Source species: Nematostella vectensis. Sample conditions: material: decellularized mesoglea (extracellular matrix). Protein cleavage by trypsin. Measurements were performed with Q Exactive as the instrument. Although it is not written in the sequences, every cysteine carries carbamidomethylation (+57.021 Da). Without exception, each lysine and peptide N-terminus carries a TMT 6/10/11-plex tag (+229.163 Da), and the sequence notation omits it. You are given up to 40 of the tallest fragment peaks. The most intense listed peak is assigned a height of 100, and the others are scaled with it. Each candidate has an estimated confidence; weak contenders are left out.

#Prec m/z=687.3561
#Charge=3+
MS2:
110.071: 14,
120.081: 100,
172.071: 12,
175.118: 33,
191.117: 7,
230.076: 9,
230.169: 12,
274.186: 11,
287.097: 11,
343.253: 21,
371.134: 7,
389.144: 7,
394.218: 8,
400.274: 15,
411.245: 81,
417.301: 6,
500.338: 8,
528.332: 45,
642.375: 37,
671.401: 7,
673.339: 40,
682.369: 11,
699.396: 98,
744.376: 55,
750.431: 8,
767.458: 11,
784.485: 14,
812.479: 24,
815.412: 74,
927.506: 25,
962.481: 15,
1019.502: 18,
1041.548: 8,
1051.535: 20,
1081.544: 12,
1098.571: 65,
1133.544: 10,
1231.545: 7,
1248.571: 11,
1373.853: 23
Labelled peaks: 175.118 = y1 +R, 274.186 = y2 +V, 411.245 = y3 +H, 673.339 = y5 +FD, 744.376 = y6 +A, 815.412 = y7 +A, 962.481 = y8 +F, 1019.502 = y9 +G, 1133.544 = y10 +N, 1248.571 = y11 +D, 343.253 = b1 +L, 400.274 = b2 +G, 528.332 = b3 +Q, 642.375 = b4 +N, 699.396 = b5 +G, 812.479 = b6 +L, 927.506 = b7 +D, 1041.548 = b8 +N, 1098.571 = b9 +G, 394.218 = y3-NH3, 1231.545 = y11-NH3, 682.369 = b5-NH3, 1081.544 = b9-NH3, 500.338 = a3, 671.401 = a5, 784.485 = a6, 172.071 = internal NG, 230.076 = internal DN, 287.097 = internal DNG, 110.071 = H immonium, 120.081 = F immonium, 230.169 = intact tag
Putative peptide: LGQNGLDNGFAAFDHVR
Reliability: secure
Calculated mass: 2059.0438 Da | Mass error: +1.3 ppm | Share of listed intensity explained: 91% | Backbone bonds with an ion: 15 of 16 | Precursor neutral mass: 2059.046 Da | Order taken from the database: F13-D14